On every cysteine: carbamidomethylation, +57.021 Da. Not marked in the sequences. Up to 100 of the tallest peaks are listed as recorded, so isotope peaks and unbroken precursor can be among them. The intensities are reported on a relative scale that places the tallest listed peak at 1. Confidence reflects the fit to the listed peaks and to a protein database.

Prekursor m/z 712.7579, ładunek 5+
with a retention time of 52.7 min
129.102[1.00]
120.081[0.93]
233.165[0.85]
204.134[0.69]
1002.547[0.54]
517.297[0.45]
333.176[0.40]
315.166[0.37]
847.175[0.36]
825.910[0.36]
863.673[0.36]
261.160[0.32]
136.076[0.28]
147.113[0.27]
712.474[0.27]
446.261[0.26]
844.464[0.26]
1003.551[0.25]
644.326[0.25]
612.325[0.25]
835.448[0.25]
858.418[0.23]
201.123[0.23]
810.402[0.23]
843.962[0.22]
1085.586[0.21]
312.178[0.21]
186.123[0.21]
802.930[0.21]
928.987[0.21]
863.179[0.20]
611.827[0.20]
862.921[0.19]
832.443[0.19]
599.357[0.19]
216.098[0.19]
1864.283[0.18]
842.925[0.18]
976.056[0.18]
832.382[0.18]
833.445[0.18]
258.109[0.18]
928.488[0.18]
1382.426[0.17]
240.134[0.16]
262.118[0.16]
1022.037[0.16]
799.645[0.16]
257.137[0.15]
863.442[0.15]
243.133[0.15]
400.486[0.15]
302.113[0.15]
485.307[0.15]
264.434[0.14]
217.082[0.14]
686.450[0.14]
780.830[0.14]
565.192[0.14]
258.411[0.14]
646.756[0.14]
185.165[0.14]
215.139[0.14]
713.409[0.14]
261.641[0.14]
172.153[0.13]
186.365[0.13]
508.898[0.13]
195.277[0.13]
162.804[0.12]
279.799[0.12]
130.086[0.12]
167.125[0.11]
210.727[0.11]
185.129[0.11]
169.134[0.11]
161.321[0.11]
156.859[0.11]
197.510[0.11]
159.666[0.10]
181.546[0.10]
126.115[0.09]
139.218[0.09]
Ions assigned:
147.113 y1 +K
204.134 y2 +G
333.176 y3 +E
446.261 y4 +L
517.297 y5 +A
832.443 y8 +DTV
1002.547 y10 +GI
261.160 b2 +IF
129.102 y1-18
130.086 y1-17
186.123 y2-18
315.166 y3-18
1085.586 y11-64
233.165 a2
258.109 int. GAE
120.081 imm(F)
833.445 y8+i
1003.551 y10+i
Best candidate: IFNTNHAFCLETEKGAEIVVHM(ox)GIDTVALEGK
Assignment confidence: 0.90
Elemental formula: C156H247N41O50S2; Error: +1.2 ppm; Matched intensity: 40%; Bond coverage: 8 of 31; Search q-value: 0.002; Protein: PTS system N-acetylglucosamine-specific EIICBA component (nagE, P09323); Protein positions: 549-580; Protein's organism: Escherichia coli; Observed mass: 3558.753 Da; Residues the ladder does not order: I1-F2, N3-M22, G23-I24, D25-V27

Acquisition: This sample is of Escherichia coli origin. Proteolysis: trypsin. Spectrometer: Q Exactive.